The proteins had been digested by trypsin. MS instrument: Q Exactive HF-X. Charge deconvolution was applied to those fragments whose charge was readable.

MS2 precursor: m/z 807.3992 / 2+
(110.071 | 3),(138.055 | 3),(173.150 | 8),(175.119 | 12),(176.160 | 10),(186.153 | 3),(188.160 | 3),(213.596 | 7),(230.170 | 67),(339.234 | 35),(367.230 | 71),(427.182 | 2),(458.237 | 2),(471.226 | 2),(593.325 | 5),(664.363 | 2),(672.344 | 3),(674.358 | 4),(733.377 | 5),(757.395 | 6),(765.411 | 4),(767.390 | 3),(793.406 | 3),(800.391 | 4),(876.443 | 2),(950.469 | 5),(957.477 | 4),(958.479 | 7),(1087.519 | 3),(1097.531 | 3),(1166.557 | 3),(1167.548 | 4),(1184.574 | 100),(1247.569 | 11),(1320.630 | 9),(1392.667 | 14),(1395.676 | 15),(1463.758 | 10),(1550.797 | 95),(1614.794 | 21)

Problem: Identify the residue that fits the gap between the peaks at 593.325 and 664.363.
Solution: They sit 71.038 apart, and that matches alanine (A) (residue mass 71.037).

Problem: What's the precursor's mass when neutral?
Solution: 1612.784 Da, obtained as 2 × (m/z − 1.00728).

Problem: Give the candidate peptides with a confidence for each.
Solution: (tmt)-HPEAEM(ox)AQNSVR
Confidence: 99%

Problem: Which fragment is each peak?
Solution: 110.07 [H immonium]; 175.12 [y1]; 230.17 [cleaved tag]; 339.23 [a1]; 367.23 [b1]; 427.18 [internal PEAE]; 458.24 [y4-NH3]; 593.33 [b3]; 664.36 [b4]; 674.36 [y6]; 757.40 [y7-CH4SO]; 765.41 [a5]; 793.41 [b5]; 876.44 [b6-CH4SO]; 957.48 [y9-CH4SO]; 1247.57 [y11]

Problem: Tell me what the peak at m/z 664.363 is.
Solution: m/z 664.363 is b4: the first 4 residues (HPEA), charge 1+.

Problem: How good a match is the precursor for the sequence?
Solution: With a calculated m/z of 807.3988, the error comes to +0.5 ppm.

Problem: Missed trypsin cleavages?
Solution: None present.

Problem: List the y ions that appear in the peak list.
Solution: y1, y6 and y11.